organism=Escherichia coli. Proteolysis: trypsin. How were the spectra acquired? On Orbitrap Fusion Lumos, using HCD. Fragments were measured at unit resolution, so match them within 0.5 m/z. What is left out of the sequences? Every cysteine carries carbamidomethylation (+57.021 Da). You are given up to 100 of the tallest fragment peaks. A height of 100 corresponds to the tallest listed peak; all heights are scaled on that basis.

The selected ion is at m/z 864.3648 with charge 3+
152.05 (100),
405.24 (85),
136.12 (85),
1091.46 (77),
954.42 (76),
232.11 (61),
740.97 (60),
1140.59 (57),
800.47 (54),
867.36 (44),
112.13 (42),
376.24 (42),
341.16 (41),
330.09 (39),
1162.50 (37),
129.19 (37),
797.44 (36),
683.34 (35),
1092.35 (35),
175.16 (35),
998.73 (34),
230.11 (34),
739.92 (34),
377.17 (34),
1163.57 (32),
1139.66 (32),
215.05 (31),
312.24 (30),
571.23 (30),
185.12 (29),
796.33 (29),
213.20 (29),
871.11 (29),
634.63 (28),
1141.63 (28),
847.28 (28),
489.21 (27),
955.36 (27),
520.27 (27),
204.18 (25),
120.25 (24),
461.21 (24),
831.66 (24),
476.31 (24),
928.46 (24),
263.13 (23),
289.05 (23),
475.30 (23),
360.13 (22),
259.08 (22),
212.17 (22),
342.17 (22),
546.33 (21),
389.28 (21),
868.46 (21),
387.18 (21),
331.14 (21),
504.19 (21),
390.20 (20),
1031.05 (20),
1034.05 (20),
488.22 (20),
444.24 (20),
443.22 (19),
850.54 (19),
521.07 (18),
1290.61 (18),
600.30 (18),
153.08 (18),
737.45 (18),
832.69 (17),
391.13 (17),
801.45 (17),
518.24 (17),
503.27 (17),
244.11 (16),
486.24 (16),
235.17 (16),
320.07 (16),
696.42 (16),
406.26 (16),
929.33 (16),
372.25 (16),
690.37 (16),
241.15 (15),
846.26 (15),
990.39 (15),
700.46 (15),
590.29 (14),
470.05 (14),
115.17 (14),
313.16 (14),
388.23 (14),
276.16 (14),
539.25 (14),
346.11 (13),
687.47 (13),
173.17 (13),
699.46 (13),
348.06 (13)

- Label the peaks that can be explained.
  m/z 120.25: imm F
m/z 136.12: imm Y
m/z 175.16: y1
m/z 204.18: a2
m/z 232.11: b2
m/z 360.13: b3
m/z 387.18: y3-H2O
m/z 405.24: y3
m/z 406.26: y3 isotope
m/z 443.22: b4-H2O
m/z 444.24: b4-NH3
m/z 461.21: b4
m/z 503.27: y4-NH3
m/z 520.27: y4
m/z 546.33: y9++
m/z 571.23: b6-H2O
m/z 683.34: y5
m/z 687.47: y18+++ or y12-H2O++
m/z 696.42: y12++
m/z 739.92: y13++
m/z 796.33: y6
m/z 797.44: y14++
m/z 867.36: y7
m/z 868.46: y7 isotope
m/z 871.11: y15++
m/z 928.46: y16++
m/z 954.42: y8
m/z 955.36: y8 isotope
m/z 1091.46: y9
m/z 1092.35: y9 isotope
m/z 1162.50: y10
m/z 1163.57: y10 isotope
m/z 1290.61: y11

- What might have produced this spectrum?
  ACQTAGM(+15.99)DFDSTQAHSALYDTER, 99%

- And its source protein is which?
  Ribonuclease T (rnt, P66682), residues 167 to 189.